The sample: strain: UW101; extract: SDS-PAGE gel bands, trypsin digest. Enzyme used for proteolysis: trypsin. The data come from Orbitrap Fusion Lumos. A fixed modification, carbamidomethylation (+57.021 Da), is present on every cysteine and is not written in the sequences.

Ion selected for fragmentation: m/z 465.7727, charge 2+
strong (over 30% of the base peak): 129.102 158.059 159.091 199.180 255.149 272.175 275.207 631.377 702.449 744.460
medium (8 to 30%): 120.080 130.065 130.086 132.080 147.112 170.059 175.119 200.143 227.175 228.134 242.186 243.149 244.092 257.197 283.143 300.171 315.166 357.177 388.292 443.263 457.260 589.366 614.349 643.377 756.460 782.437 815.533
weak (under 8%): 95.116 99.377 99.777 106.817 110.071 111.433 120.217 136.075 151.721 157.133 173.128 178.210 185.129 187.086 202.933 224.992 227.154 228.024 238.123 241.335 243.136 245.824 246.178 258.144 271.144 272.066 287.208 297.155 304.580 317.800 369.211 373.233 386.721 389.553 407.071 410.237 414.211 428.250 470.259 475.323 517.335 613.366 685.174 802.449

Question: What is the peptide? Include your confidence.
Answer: WLNELKK, 0.99

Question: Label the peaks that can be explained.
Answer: {"159.091": "W immonium", "272.175": "a2", "631.377": "y5", "129.102": "y1-H2O", "744.460": "y6", "275.207": "y2", "357.177": "int(LNE)", "147.112": "y1", "130.086": "y1-NH3", "388.292": "y3", "457.260": "p-NH3^2", "614.349": "y5-NH3", "300.171": "b2", "257.197": "y2-H2O", "517.335": "y4", "470.259": "int(LNEL)", "613.366": "y5-H2O", "414.211": "b3"}
Probable co-eluting peptide: ILINSLKK/2 at m/z 464.81, with b2 227.175, y4 475.323, y5 589.366, y6 702.449, y7 815.533